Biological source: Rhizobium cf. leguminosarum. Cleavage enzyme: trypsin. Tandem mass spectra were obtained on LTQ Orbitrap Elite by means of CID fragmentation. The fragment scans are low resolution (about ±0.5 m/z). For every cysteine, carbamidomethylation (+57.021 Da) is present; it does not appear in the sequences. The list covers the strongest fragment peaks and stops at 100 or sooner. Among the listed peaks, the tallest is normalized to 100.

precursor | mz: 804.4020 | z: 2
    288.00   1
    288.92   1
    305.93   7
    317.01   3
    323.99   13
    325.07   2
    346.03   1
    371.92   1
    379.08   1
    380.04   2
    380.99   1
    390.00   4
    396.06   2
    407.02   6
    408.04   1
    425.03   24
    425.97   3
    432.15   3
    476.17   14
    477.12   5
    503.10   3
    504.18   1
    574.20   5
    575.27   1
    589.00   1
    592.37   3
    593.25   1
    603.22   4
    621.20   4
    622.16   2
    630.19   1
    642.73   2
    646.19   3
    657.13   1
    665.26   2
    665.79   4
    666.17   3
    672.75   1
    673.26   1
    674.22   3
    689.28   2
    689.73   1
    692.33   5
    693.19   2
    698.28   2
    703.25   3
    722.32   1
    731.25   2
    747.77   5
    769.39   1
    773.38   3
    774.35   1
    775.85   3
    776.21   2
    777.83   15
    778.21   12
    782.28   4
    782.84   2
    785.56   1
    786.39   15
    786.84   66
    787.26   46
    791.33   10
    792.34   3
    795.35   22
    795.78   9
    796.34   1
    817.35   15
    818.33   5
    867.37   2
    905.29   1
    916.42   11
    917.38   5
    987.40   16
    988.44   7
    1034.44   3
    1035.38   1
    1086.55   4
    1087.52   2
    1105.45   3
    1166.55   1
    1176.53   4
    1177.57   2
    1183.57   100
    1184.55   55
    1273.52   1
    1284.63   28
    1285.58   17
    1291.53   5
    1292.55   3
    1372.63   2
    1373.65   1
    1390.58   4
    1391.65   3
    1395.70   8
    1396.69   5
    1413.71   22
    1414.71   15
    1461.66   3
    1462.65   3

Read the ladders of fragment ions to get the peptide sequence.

For the precursor at m/z 804.4020 in charge state 2+, the neutral mass is 1606.789 Da.

y-ion ladder, read starting at the C-terminus, from H2O plus a proton (19.018):
y? 432.15: +413.13 = residues left unassigned
y? 503.10: +70.95 = A
y? 574.20: +71.10 = A
y? 703.25: +129.05 = E
y? 817.35: +114.10 = N
y? 916.42: +99.07 = V
y? 987.40: +70.98 = A
y? 1086.55: +99.15 = V
y? 1183.57: +97.02 = P
y? 1284.63: +101.06 = T
y? 1413.71: +129.08 = E
MH+ minus the last y ion: 194.09 = tentatively G + H, or P + P, order unknown

b series, read from the N-terminus, beginning at a proton (1.007):
b? 323.99: +322.98 = tentatively C(+57.02) + Y, or H + W, order unknown
b? 425.03: +101.04 = T
b? 621.20: +196.17 = tentatively P + V, order unknown
b? 692.33: +71.13 = A
b? 791.33: +99.00 = V
b? 1034.44: +243.11 = tentatively D + K/Q, or E + N, or G + W, or R + S, order unknown
b? 1105.45: +71.01 = A
b? 1176.53: +71.08 = A
b? 1291.53: +115.00 = D
b? 1390.58: +99.05 = V
b? 1461.66: +71.08 = A
MH+ - H2O - last b ion: 128.13 = K/Q

From these steps alone: [gap 194.09]ETPVAVNEAADVA(K/Q).

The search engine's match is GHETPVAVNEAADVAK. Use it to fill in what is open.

194.09 Da is GH, whose residues add up to 194.080.
Whole peptide: calculated 1606.795 Da, measured 1606.789.

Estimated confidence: 99%
Labelled peaks:
323.99	b3
407.02	b4-H2O
408.04	b4-H2O 13C
425.03	b4
425.97	b4 13C
432.15	y4
503.10	y5
574.20	y6
575.27	y6 13C
592.37	y12^2+
603.22	b6-H2O
621.20	b6
674.22	b7-H2O
692.33	b7
693.19	b7 13C
703.25	y7
773.38	b8-H2O
774.35	b8-H2O 13C
775.85	y15^2+
791.33	b8
792.34	b8 13C
795.35	prec-H2O^2+
817.35	y8
818.33	y8 13C
916.42	y9
917.38	y9 13C
987.40	y10
988.44	y10 13C
1034.44	b10
1035.38	b10 13C
1086.55	y11
1105.45	b11
1176.53	b12
1177.57	b12 13C
1183.57	y12
1184.55	y12 13C
1284.63	y13
1285.58	y13 13C
1291.53	b13
1292.55	b13 13C
1390.58	b14
1391.65	b14 13C
1395.70	y14-H2O
1413.71	y14
1414.71	y14 13C
1461.66	b15
1462.65	b15 13C